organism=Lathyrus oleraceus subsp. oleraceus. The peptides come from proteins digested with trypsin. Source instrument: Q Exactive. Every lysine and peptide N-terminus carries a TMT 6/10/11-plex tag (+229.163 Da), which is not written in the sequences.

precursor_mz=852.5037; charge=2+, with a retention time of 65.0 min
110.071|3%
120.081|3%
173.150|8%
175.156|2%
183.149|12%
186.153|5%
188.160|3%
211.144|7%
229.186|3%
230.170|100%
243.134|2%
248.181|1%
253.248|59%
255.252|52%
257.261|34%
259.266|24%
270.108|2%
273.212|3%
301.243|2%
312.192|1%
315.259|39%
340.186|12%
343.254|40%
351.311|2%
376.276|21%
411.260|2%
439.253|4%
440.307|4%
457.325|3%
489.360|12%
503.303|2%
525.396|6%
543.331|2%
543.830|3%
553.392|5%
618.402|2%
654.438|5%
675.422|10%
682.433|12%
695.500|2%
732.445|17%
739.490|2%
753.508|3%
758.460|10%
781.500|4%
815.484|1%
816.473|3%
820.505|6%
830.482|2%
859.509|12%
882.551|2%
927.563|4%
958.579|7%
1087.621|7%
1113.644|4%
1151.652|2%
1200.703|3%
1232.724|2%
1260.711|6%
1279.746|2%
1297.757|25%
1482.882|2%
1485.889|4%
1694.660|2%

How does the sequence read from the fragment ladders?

The precursor ion at m/z 852.5037 carries charge 2+, so its neutral mass is 1702.993 Da.

We read the y series from the C-terminus, starting from water plus a proton (19.018):
y1 376.276: +357.258 = K(+229.16)
y2 489.360: +113.084 = L/I
y3 618.402: +129.042 = E
y4 675.422: +57.020 = G
Intact peptide (MH+) less the final y ion: 1028.58 = a gap (residues unknown)

b series from the N-terminal end, starting value H+ (1.007):
b1 343.254: +342.247 = L/I with the terminal +229.16
b2 440.307: +97.053 = P
b3 553.392: +113.085 = L/I
b4 682.433: +129.041 = E
b5 781.500: +99.067 = V
b6 882.551: +101.051 = T

Between the cleavages of b 882.551 and y 675.422, by the precursor mass: 147.03 = M(+15.99)

Peptide: LPIEVTM(+15.99)GELK | calculated mass: 1702.994 Da. Telling L from I takes more than these masses.

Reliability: very strong, 99%
Fragment assignments: intact tag = 230.170, a(1) = 315.259, PIE internal = 340.186, b(1) = 343.254, y(1) = 376.276, PIEV internal = 439.253, b(2) = 440.307, y(2) = 489.360, a(3) = 525.396, b(3) = 553.392, y(3) = 618.402, a(4) = 654.438, y(4) = 675.422, b(4) = 682.433, a(5) = 753.508, y(5)-CH4SO = 758.460, b(5) = 781.500, precursor-CH4SO^2+ = 820.505, y(6)-CH4SO = 859.509, b(6) = 882.551, y(7)-CH4SO = 958.579, y(8)-CH4SO = 1087.621, b(9)-CH4SO = 1151.652, y(9)-CH4SO = 1200.703, y(10)-CH4SO = 1297.757